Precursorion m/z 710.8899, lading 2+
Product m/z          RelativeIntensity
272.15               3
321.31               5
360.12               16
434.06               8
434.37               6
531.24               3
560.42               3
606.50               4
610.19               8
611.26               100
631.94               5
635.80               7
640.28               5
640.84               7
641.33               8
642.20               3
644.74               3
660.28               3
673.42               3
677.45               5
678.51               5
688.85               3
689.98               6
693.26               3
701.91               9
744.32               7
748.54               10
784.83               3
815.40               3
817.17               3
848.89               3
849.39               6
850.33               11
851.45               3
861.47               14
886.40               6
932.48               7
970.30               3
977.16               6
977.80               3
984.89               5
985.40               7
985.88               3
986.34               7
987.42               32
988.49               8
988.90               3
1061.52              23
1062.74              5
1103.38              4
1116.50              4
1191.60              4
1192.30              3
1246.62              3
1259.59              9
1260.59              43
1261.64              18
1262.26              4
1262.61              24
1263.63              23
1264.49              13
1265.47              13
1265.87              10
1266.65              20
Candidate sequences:
1. [TMTpro]-ETAAAIAEAGGR	secure
Precursor error: +0.7 ppm | Explained intensity: 25% | Backbone bonds with an ion: 9 of 11 | Species: Streptomyces formicae | Observed mass: 1419.765 Da | Order taken from the database: A9-G11
Fragment annotation: 360.12 (y4) | 434.06 (b1) | 673.42 (y7) | 677.45 (b4) | 701.91 (precursor-H2O^2) | 744.32 (y8) | 748.54 (b5) | 815.40 (y9) | 861.47 (b6) | 886.40 (y10) | 932.48 (b7) | 987.42 (y11) | 988.49 (y11+i) | 1061.52 (b8) | 1246.62 (b11)

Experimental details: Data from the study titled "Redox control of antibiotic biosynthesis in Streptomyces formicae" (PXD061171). The sample derives from Streptomyces formicae. The sample: material: whole-cell biomass; medium: SFM agar; time: 5 days growth. Peptides were generated by digestion with trypsin. Instrument and fragmentation method: Orbitrap Eclipse, CID. Fragments were measured at unit resolution, so match them within 0.5 m/z.